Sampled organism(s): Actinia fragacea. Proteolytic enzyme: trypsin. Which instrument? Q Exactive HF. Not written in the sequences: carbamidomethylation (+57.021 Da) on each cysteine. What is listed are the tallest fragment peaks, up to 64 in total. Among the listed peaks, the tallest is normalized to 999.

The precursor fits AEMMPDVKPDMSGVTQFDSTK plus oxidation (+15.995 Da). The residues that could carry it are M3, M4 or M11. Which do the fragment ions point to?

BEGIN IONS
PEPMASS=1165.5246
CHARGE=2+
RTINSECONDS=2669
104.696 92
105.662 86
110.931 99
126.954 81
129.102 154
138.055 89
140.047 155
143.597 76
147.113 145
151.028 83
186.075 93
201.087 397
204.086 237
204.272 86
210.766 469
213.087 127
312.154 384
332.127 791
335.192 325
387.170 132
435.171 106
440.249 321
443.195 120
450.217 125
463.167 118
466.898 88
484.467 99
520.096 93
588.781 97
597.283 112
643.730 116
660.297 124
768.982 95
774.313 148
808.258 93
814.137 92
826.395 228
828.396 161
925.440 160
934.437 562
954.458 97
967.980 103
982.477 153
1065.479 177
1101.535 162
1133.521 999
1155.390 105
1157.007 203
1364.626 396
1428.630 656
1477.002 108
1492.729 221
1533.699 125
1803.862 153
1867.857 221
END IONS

Assigned site M11: AEMMPDVKPDM[Oxidation]SGVTQFDSTK. The ions y17++ at 934.437, y13+ at 1428.630 and y17+ at 1867.857 fit M11 and not M4. M11, not M3, is consistent with b3+ at 332.127, y17++ at 934.437 and y13+ at 1428.630.

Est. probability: 0.99
Labelled peaks: y1+ 147.11 | y3+ 335.19 | y4+ 450.22 | y5+ 597.28 | y7+ 826.40 | y9+ 982.48 | y13+ 1428.63 | y15++ 828.40 | y17+ 1867.86 | y17++ 934.44 | y19++ 1065.48 | b2+ 201.09 | b3+ 332.13 | b4+ 463.17 | b7+ 774.31 | y1-H2O+ 129.10 | y13-CH4SO+ 1364.63 | y14-CH4SO+ 1492.73 | y17-CH4SO+ 1803.86 | y17-H2O++ 925.44 | a4+ 435.17 | precursor-CH4SO++ 1133.52 | precursor-NH3++ 1157.01 | internal PD 213.09 | internal PDV 312.15 | internal PDVK 440.25 | internal MPDV 443.20